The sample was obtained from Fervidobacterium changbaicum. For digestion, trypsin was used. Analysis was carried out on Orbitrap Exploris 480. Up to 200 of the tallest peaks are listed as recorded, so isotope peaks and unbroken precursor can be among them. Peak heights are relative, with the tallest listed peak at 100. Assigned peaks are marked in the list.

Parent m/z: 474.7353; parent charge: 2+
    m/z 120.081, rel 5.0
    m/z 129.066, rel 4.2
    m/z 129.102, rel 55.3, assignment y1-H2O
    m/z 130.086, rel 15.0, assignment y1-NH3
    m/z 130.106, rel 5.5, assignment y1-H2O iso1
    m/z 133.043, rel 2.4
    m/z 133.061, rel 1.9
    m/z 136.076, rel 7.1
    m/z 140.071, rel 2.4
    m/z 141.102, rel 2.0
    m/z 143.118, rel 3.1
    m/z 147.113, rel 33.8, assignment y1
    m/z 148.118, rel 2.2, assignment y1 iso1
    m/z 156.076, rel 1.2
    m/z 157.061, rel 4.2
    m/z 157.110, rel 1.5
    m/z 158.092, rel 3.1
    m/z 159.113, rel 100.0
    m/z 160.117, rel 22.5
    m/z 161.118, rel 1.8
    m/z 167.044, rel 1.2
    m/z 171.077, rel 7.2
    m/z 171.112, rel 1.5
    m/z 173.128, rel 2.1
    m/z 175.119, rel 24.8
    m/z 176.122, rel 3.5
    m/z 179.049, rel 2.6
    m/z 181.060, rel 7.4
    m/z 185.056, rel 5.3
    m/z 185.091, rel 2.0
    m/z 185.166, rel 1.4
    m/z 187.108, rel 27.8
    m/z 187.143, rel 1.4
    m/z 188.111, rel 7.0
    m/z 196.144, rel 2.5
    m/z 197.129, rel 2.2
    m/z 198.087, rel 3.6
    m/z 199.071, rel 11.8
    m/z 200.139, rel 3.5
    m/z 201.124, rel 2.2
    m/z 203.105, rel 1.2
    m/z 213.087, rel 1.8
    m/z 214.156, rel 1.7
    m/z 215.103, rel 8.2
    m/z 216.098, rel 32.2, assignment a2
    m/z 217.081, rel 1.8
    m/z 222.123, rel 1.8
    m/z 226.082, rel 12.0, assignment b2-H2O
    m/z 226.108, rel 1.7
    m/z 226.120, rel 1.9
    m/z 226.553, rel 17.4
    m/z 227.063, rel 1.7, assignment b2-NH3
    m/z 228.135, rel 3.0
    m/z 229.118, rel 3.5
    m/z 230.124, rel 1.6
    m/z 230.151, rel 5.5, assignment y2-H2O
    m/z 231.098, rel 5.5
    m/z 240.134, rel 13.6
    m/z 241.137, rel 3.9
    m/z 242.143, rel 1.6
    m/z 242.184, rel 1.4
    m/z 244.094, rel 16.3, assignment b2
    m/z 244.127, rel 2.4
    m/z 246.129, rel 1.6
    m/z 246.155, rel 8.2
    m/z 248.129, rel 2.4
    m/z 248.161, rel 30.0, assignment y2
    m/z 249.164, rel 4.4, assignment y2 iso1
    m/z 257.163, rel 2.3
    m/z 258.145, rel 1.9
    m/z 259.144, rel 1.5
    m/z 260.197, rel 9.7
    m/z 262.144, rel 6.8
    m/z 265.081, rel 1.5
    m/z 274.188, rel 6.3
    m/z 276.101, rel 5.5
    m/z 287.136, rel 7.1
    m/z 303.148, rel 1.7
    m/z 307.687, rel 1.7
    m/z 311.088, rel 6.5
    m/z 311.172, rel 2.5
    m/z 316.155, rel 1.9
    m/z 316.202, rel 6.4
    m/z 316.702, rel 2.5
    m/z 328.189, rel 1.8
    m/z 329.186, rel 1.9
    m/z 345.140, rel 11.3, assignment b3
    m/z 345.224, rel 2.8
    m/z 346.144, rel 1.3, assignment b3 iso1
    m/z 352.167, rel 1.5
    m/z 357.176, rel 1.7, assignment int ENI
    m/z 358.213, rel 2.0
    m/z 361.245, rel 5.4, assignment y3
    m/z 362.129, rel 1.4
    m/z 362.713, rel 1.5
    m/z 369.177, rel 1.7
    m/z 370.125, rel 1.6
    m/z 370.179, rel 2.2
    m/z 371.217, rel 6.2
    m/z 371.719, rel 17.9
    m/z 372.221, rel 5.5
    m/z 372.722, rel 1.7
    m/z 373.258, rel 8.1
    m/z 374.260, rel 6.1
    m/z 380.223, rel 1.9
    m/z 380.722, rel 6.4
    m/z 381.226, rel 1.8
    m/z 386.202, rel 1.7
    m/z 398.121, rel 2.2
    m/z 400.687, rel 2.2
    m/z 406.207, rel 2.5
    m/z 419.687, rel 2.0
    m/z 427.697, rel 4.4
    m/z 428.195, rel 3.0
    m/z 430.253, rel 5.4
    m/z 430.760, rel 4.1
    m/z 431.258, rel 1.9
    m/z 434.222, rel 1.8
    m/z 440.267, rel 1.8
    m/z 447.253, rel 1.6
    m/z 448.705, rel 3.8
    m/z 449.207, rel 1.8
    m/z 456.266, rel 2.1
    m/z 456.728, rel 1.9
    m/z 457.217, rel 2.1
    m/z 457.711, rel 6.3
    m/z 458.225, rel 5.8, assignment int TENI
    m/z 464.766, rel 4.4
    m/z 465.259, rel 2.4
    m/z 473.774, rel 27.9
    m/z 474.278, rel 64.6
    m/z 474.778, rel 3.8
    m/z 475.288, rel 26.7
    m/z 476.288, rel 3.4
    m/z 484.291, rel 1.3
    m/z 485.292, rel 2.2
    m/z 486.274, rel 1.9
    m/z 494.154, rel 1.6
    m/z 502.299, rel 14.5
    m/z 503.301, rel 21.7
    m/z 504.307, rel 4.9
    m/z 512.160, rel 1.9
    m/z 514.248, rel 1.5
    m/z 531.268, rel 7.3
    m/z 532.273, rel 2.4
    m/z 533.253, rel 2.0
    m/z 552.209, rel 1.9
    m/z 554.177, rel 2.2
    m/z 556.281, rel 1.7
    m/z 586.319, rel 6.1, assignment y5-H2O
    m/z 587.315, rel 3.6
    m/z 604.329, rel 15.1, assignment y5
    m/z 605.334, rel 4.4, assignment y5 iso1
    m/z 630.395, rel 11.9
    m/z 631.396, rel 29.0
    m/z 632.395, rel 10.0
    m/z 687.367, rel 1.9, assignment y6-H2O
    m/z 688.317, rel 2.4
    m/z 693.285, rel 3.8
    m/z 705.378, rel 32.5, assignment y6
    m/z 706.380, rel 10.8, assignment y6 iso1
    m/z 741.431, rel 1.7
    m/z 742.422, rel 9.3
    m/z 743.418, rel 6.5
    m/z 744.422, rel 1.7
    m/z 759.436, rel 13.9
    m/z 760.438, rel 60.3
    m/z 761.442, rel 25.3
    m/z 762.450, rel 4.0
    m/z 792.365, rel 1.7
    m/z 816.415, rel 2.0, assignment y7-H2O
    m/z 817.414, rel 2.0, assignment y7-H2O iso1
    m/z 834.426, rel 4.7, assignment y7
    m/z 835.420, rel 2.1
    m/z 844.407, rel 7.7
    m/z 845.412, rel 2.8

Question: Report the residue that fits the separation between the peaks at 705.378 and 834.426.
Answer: The residue matching the gap of 129.048 is glutamate (E), residue mass 129.043.

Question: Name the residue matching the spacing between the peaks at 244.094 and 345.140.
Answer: The spacing comes out at 101.046. That corresponds to threonine (T), residue mass 101.048.

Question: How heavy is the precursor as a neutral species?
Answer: 947.456 Da, obtained as 2 × (m/z − 1.00728).

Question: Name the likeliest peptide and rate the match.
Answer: NETENITK
Match probability: 0.99

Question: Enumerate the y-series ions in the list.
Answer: y1, y2, y3, y5, y6 and y7.